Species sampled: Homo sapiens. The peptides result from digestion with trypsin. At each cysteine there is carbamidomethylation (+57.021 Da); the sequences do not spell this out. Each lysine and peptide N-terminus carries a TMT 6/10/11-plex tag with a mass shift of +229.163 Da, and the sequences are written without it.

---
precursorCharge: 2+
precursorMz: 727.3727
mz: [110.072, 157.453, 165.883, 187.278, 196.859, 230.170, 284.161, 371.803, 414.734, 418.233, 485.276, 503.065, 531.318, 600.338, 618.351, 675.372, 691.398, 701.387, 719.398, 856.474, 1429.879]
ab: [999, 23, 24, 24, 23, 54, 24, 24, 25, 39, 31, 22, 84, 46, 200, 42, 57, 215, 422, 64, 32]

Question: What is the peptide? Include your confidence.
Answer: GMLSTHLTSMF (confidence 0.99)

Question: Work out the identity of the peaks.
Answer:
ion	m/z
imm. H	110.072
intact tag	230.170
b2	418.233
b7++	485.276
b3	531.318
b4-H2O	600.338
b4	618.351
a5	691.398
b5-H2O	701.387
b5	719.398

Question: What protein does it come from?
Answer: Cyclin-dependent kinase 9 (CDK9, P50750), residues 326 to 336.

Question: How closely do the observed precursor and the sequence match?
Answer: With a calculated m/z of 727.3727, the error comes to 0.0 ppm.